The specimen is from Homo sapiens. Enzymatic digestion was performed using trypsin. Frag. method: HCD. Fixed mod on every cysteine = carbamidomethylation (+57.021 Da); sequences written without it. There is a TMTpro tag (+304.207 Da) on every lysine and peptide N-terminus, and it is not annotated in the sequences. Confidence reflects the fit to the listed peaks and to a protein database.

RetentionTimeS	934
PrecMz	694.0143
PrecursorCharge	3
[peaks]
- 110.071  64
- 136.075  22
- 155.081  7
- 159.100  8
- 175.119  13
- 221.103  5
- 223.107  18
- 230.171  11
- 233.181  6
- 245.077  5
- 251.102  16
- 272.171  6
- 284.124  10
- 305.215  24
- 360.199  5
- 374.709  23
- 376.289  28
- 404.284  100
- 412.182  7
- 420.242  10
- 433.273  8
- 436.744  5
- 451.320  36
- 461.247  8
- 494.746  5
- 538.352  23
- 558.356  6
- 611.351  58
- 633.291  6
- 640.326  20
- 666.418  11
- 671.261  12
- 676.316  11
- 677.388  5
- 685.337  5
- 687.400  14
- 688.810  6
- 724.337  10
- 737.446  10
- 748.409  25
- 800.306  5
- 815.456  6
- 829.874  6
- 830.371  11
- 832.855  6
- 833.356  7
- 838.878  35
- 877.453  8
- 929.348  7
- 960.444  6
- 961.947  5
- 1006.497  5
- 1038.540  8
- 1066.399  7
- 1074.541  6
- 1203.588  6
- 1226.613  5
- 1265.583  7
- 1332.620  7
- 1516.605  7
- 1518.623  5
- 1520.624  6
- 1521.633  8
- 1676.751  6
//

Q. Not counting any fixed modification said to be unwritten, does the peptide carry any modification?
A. None.

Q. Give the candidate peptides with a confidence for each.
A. VPGEQGSDEEHCK
Match confidence: 99%
Could also be: none

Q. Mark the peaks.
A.
m/z 451.320: y_1 +K
m/z 611.351: y_2 +C
m/z 748.409: y_3 +H
m/z 374.709: y_3(2+)
m/z 877.453: y_4 +E
m/z 1006.497: y_5 +E
m/z 1265.583: y_8 +GSD
m/z 633.291: y_8(2+)
m/z 1676.751: y_12
m/z 838.878: y_12(2+)
m/z 404.284: b_1 +V
m/z 558.356: b_3 +PG
m/z 687.400: b_4 +E
m/z 815.456: b_5 +Q
m/z 1074.541: b_8 +GSD
m/z 1203.588: b_9 +E
m/z 1332.620: b_10 +E
m/z 494.746: y_5-18(2+)
m/z 688.810: y_9-17(2+)
m/z 829.874: y_12-18(2+)
m/z 830.371: y_12-17(2+)
m/z 376.289: a_1
m/z 155.081: PG internal
m/z 245.077: DE internal
m/z 284.124: PGE internal
m/z 412.182: PGEQ internal
m/z 110.071: imm(H)
m/z 305.215: intact tag

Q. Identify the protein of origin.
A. Protein timeless homolog (TIMELESS, Q9UNS1), residues 1115 to 1127.

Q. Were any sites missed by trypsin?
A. Missed cleavages: none.

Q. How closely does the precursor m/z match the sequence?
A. The deviation from the calculated m/z of 694.0135 is +1.1 ppm.